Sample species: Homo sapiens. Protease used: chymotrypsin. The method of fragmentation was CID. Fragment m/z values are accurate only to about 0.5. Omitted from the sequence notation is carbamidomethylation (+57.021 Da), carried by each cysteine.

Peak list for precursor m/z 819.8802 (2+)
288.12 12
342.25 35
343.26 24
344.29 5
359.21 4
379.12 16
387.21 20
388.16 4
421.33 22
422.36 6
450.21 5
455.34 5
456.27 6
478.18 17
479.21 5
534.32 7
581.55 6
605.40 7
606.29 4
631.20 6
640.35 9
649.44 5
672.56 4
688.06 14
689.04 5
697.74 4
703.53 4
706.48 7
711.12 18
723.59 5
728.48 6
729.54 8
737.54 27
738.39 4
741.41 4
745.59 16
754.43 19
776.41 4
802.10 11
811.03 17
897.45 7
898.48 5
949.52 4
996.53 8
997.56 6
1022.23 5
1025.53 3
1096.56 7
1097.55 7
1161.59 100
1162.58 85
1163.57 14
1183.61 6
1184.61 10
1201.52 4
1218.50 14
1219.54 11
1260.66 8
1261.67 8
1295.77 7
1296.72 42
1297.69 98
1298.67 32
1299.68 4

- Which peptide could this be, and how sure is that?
  SMCVPDQDTAIRVF
Chance of being right: 90%
Runners-up: nothing close

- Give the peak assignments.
  379.12: b3, 421.33: y3, 422.36: y3 isotope, 450.21: a4, 478.18: b4, 479.21: b4 isotope, 534.32: y4, 605.40: y5, 688.06: b12^2, 706.48: y6, 711.12: y12^2, 737.54: b13^2, 776.41: y13^2, 811.03: p-H2O^2, 949.52: y8, 1161.59: y10, 1162.58: y10 isotope, 1201.52: b11-NH3, 1218.50: b11, 1219.54: b11 isotope, 1260.66: y11

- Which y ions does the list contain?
  y3, y4, y5, y6, y8, y10, y11, y12 and y13.

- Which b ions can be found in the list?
  b3, b4, b11, b12 and b13.